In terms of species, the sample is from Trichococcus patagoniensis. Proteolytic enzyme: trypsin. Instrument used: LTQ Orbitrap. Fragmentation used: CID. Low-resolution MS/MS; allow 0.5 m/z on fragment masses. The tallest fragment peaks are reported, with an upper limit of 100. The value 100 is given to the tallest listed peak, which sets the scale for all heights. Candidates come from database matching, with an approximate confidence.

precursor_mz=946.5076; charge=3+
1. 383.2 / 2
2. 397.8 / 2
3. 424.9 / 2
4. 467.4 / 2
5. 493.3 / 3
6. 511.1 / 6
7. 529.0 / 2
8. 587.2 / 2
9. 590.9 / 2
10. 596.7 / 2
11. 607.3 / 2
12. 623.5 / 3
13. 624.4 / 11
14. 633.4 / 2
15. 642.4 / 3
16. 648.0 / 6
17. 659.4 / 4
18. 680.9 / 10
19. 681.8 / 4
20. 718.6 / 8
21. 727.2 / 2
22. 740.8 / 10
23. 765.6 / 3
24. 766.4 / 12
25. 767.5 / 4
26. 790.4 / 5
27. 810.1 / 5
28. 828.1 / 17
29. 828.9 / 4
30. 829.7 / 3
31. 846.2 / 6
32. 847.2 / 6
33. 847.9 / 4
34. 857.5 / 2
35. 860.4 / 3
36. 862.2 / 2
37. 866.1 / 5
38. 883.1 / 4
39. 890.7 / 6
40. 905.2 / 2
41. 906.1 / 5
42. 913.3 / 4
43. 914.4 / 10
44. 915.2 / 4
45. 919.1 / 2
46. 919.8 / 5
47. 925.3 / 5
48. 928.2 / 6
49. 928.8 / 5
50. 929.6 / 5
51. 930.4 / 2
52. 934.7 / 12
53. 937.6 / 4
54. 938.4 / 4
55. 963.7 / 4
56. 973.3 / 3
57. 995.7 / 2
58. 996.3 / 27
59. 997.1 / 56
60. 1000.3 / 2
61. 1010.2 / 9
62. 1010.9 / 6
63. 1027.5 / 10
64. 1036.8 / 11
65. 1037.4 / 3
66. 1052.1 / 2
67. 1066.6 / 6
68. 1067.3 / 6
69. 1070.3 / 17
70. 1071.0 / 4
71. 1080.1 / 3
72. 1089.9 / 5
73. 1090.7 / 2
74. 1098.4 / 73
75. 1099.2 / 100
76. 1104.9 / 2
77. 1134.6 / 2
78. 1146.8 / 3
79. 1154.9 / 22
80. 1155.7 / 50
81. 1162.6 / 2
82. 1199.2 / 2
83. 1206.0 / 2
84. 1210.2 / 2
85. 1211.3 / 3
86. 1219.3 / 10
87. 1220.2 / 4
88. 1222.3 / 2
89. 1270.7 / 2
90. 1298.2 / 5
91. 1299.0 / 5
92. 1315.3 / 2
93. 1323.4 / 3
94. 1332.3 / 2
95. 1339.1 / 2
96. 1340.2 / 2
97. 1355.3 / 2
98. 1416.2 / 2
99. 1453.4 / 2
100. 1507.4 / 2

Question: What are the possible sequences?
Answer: ELGTQLGM(ox)PDSIVWRQPFPGPGLGIR
Reliability: secure

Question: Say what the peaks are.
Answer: 1098.4 y20 2+, 996.3 y18 2+, 1154.9 y21 2+, 1070.3 y19 2+, 828.1 b8-H2O, 766.4 y8, 1036.8 b18 2+, 624.4 b6-H2O, 740.8 y13 2+, 1027.5 b18-H2O 2+, 1219.3 y22 2+, 914.4 b16 2+, 1010.2 y10, 511.1 b5-H2O, 846.2 b8, 790.4 y14 2+, 1298.2 y24 2+, 925.3 b9-H2O, 828.9 b8-H2O iso1, 913.3 y9, 767.5 y8 iso1, 529.0 b5

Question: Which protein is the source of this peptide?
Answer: GMP synthase [glutamine-hydrolyzing] (guaA, A0A2T5IMV0), residues 378 to 403.

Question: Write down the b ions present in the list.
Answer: b5, b8, b16 and b18.